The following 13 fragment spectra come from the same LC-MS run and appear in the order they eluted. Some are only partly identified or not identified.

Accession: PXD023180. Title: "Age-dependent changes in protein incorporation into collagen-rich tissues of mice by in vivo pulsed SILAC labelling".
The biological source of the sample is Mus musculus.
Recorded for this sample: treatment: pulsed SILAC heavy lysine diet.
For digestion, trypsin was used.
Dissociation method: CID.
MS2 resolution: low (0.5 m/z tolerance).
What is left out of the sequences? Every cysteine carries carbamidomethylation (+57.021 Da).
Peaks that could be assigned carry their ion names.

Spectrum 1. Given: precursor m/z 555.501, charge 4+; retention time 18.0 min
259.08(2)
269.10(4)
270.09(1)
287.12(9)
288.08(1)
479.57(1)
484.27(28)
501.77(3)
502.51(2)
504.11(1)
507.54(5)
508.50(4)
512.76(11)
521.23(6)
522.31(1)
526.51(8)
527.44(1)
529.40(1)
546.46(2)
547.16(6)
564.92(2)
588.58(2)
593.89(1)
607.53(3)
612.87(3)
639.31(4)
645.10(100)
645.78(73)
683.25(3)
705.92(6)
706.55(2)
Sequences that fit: no reliable match

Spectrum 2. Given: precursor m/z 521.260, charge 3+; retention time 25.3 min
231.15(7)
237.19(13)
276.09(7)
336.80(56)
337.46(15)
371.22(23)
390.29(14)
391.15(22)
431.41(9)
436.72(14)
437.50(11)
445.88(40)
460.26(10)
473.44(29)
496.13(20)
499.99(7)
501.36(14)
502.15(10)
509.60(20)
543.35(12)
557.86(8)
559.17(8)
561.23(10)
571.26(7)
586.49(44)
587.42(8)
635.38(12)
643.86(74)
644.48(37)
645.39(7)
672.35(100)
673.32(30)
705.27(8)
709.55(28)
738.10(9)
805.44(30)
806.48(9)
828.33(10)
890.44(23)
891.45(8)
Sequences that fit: none found

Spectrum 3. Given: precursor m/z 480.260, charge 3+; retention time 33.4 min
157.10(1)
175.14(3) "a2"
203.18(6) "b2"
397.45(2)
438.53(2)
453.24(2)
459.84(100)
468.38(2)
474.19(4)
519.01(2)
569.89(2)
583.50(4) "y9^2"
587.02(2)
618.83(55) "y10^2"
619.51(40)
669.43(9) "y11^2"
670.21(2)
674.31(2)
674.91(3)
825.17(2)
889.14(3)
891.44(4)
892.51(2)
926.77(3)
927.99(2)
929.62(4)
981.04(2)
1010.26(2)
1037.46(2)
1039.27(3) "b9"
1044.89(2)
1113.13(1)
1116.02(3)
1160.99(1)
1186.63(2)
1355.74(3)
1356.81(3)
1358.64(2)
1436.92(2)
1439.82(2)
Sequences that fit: {"TTAENEFVM(+15.99)LK(+6.02)K(+6.02)": "99%"}
Mods: oxidation on M9, a heavy SILAC label on K11 and a heavy SILAC label on K12
Calculated mass: 1437.7576 Da
Backbone bonds with an ion: 4 of 11

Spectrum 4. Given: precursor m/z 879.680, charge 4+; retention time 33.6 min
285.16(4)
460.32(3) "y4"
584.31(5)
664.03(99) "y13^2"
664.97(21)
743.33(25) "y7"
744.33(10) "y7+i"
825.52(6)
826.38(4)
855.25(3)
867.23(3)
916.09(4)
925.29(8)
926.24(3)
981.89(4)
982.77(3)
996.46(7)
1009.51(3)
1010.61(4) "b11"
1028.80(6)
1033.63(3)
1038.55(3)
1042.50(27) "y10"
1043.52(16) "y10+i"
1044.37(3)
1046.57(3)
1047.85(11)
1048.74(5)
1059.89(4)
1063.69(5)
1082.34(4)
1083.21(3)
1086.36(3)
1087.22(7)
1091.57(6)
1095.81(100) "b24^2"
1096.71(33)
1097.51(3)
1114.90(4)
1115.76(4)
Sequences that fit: {"AGVMGPP(+15.99)GNRGSTGPAGIRGPNGDAGRP(+15.99)GEP(+15.99)GLMGPR": "30%"}

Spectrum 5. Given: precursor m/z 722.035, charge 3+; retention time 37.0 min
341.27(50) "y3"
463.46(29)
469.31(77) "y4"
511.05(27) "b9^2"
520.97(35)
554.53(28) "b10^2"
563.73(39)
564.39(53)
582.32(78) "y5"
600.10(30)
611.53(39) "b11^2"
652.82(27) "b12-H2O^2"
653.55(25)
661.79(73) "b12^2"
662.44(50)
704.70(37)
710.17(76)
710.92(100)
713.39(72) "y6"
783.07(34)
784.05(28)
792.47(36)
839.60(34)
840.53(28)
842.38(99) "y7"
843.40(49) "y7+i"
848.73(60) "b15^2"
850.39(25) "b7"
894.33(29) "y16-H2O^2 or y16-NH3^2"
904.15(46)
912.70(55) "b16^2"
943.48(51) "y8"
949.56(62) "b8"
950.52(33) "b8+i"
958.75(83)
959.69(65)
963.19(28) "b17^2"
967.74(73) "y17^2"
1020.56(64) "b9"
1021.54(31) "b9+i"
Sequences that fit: {"TEELNK(+6.02)EVASNTEMIQTSK(+6.02)": "99%"}
Mods: a heavy SILAC label on K6 and a heavy SILAC label on K19
Calculated mass: 2163.0768 Da
Backbone bonds with an ion: 12 of 18
Source protein: Keratin, type I cytoskeletal 15 (Krt15, Q61414)

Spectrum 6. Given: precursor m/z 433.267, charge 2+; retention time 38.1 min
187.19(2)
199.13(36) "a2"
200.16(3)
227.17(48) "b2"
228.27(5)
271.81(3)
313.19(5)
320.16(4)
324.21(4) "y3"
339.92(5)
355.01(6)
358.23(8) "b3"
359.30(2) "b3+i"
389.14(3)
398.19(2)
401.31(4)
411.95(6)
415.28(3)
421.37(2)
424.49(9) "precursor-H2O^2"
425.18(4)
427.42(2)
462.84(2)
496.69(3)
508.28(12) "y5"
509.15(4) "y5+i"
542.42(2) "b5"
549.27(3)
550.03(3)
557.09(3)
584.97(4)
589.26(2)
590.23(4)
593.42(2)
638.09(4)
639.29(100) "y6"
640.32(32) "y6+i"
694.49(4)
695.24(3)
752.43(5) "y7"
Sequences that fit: {"ILMAINGK(+6.02)": "95%"}
Mods: a heavy SILAC label on K8
Calculated mass: 864.5198 Da
Backbone bonds with an ion: 4 of 7
Source protein: Membrane-associated progesterone receptor component 1 (Pgrmc1, O55022)

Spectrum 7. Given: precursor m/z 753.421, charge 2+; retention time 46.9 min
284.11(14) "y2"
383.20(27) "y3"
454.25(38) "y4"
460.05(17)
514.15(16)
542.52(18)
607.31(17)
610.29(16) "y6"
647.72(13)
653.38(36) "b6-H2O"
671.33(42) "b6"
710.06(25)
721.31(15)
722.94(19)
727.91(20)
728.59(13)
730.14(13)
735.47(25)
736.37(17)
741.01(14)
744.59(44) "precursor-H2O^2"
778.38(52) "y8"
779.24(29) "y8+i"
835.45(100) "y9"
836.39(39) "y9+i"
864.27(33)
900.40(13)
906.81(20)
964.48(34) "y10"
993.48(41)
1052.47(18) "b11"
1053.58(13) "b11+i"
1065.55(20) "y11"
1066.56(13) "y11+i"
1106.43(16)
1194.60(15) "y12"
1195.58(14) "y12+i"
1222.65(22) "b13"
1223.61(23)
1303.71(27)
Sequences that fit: {"VLVETEGPAGVAVMK(+6.02)": "99%"}
Mods: a heavy SILAC label on K15
Calculated mass: 1504.8266 Da
Backbone bonds with an ion: 9 of 14
Source protein: Enoyl-CoA delta isomerase 1, mitochondrial (Eci1, P42125)

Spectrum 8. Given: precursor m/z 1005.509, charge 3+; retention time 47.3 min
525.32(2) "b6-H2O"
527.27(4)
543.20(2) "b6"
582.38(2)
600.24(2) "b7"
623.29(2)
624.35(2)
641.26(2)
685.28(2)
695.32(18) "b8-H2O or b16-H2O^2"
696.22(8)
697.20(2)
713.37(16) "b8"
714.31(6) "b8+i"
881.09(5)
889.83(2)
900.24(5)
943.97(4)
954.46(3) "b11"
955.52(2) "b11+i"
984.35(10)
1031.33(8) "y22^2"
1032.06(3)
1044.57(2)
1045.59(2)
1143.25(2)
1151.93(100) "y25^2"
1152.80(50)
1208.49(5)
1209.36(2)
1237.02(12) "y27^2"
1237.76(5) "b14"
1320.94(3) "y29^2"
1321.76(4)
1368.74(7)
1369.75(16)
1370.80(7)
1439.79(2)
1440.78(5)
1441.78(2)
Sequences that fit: {"GEMGPAGIP(+15.99)GAP(+15.99)GLIGARGPP(+15.99)GPAGTNGIP(+15.99)GTR": "30%"}

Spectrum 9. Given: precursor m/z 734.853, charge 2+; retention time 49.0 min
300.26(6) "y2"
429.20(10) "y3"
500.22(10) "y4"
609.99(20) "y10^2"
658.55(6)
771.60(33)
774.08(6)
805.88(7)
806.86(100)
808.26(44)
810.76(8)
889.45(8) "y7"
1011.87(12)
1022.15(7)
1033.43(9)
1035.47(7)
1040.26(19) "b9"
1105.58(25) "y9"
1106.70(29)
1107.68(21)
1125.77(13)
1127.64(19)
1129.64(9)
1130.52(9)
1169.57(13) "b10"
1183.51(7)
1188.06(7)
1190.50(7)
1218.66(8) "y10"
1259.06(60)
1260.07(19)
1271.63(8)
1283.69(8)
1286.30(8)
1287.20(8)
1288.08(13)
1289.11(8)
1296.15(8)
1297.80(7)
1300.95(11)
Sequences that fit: {"SYLSEEM(+15.99)IAEFK(+6.02)": "85%"}
Mods: oxidation on M7 and a heavy SILAC label on K12
Calculated mass: 1467.6899 Da
Backbone bonds with an ion: 6 of 11
Source protein: Troponin C, skeletal muscle (Tnnc2, P20801)

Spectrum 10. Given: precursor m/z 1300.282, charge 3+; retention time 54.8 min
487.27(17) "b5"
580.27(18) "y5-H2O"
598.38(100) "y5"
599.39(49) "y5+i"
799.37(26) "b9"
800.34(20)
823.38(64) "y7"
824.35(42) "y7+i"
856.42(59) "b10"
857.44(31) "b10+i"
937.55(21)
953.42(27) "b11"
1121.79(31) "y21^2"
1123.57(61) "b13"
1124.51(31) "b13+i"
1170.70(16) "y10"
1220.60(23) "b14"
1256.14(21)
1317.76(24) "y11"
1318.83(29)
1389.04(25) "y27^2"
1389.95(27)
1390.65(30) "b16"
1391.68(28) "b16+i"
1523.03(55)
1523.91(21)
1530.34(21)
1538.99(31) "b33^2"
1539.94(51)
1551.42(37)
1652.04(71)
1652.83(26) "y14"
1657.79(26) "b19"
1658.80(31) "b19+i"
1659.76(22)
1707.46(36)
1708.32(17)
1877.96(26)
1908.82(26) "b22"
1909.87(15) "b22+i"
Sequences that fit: {"GRTGDSGPAGPP(+15.99)GPP(+15.99)GPP(+15.99)GPPGPPSGGYDFSFLPQPPQEK": "30%", "GRTGDSGPAGPP(+15.99)GPP(+15.99)GPPGPP(+15.99)GPPSGGYDFSFLPQPPQEK": "5%"}
Same sequence; the site is what is uncertain.

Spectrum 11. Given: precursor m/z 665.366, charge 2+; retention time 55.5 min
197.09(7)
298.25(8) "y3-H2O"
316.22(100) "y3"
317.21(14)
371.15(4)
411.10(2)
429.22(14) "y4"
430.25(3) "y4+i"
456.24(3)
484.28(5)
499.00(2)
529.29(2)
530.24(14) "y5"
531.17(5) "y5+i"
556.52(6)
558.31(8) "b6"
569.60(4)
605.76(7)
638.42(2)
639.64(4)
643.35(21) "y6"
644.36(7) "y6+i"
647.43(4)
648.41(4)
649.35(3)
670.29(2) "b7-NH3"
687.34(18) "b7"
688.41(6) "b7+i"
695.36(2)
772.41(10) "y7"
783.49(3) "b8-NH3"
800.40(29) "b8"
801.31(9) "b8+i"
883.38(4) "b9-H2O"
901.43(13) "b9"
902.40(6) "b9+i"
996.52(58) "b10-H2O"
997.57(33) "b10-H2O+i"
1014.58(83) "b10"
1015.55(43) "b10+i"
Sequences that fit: {"AVTQSAEITIPVT": "90%"}
Mods: none
Calculated mass: 1328.7187 Da
Backbone bonds with an ion: 5 of 12
Source protein: Heat shock protein beta-1 (Hspb1, P14602)

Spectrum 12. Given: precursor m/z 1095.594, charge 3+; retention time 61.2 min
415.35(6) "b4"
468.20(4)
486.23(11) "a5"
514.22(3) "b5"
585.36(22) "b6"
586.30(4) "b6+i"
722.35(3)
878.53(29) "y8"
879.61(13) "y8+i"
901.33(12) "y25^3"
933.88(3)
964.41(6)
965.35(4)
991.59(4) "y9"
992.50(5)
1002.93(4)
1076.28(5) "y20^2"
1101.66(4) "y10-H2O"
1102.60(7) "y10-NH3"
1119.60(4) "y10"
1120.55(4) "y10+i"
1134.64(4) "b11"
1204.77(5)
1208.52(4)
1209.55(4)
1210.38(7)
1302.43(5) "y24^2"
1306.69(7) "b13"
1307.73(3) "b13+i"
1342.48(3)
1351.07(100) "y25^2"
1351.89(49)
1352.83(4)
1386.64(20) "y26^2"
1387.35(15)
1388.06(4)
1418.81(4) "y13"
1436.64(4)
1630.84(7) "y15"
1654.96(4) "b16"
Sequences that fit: {"VEADVAPPQVQGDLK(+6.02)TPDLSVQLPSADLELK(+6.02)": "90%"}
Mods: a heavy SILAC label on K15 and a heavy SILAC label on K31
Calculated mass: 3283.7590 Da
Backbone bonds with an ion: 11 of 30
Source protein: AHNAK nucleoprotein 2 (Ahnak2, A0A7N9VR94)

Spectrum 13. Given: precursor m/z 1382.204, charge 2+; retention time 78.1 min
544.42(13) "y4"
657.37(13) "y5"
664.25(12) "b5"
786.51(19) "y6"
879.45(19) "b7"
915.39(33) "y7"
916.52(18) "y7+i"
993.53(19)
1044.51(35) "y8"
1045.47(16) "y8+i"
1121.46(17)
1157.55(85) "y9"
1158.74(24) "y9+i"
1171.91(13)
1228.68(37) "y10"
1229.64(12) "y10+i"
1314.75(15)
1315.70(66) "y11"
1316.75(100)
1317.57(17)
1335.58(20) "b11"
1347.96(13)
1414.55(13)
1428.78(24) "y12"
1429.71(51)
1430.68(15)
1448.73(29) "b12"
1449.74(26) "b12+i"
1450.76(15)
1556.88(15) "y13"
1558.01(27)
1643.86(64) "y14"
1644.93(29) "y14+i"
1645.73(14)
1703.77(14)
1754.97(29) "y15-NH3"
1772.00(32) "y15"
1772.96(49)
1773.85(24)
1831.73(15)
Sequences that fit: {"YCVQLSQIQSQISALEEQ(+0.98)LQQIR": "90%"}
Mods: deamidation on Q18
Calculated mass: 2762.3909 Da
Backbone bonds with an ion: 14 of 22
Source protein: Keratin, type I cytoskeletal 10 (Krt10, P02535)